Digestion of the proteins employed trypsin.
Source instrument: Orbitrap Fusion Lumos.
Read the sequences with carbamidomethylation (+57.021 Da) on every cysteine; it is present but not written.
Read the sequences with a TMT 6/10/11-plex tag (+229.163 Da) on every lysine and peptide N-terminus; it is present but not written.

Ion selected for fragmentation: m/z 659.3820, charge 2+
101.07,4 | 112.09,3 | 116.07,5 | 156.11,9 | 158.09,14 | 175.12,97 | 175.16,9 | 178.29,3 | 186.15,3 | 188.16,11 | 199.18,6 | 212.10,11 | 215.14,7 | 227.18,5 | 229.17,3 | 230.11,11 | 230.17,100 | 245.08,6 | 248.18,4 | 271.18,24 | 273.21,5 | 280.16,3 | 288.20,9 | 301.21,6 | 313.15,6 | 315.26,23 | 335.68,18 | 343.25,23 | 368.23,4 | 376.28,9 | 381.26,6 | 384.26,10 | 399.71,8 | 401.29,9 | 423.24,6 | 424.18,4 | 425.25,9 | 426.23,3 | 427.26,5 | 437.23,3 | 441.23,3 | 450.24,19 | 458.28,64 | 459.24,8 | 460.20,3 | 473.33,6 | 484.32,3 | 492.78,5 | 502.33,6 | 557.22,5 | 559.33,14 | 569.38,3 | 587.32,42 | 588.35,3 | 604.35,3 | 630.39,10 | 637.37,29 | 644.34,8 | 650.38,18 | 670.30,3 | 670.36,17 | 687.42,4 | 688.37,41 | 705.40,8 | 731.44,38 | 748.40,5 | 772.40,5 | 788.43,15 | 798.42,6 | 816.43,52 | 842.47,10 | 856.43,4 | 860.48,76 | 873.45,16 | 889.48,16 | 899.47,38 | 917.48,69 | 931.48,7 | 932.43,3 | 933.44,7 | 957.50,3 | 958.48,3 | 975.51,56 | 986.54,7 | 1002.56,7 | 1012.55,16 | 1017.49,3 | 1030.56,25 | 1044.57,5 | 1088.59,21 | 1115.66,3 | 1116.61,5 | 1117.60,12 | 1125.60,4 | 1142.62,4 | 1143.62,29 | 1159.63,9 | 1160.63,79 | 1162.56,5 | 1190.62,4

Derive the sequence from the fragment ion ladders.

From precursor m/z 659.3820 and charge 2+, the neutral mass comes to 1316.749 Da.

The y ions, taken from the C-terminus, build up from water plus a proton (19.018):
y1 175.12: +156.10 = R
y2 288.20: +113.08 = L/I
y3 401.29: +113.09 = L/I
y4 502.33: +101.04 = T
y5 630.39: +128.06 = Q
y6 731.44: +101.05 = T
y7 860.48: +129.04 = E
y8 975.51: +115.03 = D
Interval from the last y ion to the full peptide (MH+): 342.25 = L/I with the terminal +229.16

b ladder from the N-terminus, baseline proton = 1.007:
b1 343.25: +342.24 = L/I with the terminal +229.16
b2 458.28: +115.03 = D
b3 587.32: +129.04 = E
b4 688.37: +101.05 = T
b5 816.43: +128.06 = Q
b6 917.48: +101.05 = T
b7 1030.56: +113.08 = L/I
What remains between the final b ion and the whole peptide (MH+, less water)? 269.19 = maybe L/I + R; order not shown

Result: LDETQTLLR, 1316.750 Da (calculated). These steps cannot tell L from I.

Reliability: very strong
Assigned peaks:
  101.07 immonium Q
  112.09 immonium R-NH3
  158.09 y1-NH3
  175.12 y1
  199.18 int LL-CO
  212.10 int TQ-H2O
  215.14 int TL
  227.18 int LL
  230.11 int TQ
  230.17 tag ion
  245.08 int DE
  271.18 y2-NH3
  288.20 y2
  315.26 a1
  343.25 b1
  384.26 y3-NH3
  401.29 y3
  458.28 b2
  460.20 int ETQT
  484.32 y4-H2O
  502.33 y4
  559.33 a3
  587.32 b3
  630.39 y5
  650.38 prec-H2O^2+
  670.36 b4-H2O
  688.37 b4
  731.44 y6
  788.43 a5
  798.42 b5-H2O
  816.43 b5
  842.47 y7-H2O
  860.48 y7
  889.48 a6
  899.47 b6-H2O
  917.48 b6
  957.50 y8-H2O
  958.48 y8-NH3
  975.51 y8
  1002.56 a7
  1012.55 b7-H2O
  1030.56 b7